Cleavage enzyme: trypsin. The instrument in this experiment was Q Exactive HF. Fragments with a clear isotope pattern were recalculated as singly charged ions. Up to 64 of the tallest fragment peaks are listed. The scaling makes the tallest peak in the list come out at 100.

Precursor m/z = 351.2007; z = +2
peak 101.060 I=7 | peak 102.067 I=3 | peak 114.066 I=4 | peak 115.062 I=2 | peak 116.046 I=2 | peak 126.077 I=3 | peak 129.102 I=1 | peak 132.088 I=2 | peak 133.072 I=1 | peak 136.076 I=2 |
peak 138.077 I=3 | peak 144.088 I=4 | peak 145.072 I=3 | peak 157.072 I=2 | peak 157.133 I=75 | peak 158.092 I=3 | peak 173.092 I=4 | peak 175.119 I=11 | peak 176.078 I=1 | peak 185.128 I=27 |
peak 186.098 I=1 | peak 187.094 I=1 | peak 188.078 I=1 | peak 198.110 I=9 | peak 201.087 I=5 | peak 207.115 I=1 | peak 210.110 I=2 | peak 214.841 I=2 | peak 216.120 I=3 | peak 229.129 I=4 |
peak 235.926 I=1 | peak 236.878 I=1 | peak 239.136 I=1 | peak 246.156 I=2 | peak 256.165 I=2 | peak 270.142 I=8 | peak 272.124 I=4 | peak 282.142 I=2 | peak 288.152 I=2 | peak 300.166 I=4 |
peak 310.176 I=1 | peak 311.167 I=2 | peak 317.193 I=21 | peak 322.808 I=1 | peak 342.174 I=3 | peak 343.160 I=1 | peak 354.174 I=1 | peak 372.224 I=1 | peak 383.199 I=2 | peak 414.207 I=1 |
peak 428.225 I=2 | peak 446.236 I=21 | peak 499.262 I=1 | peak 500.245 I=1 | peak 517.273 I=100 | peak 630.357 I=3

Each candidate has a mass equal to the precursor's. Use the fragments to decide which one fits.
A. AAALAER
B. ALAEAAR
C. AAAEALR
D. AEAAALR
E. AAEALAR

B, ALAEAAR. How many b and y ions match? 2 for A, 8 for B, 4 for C, 6 for D and 5 for E.

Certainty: 0.99
Identified fragments: 157.13 a2 | 158.09 y1-17 | 173.09 AE-28 internal | 175.12 y1 | 185.13 b2 | 201.09 AE internal | 229.13 y2-17 | 246.16 y2 | 256.17 b3 | 272.12 AEA internal | 300.17 y3-17 | 317.19 y3 | 343.16 AEAA internal | 428.23 y4-18 | 446.24 y4 | 499.26 y5-18 | 500.25 y5-17 | 517.27 y5 | 630.36 y6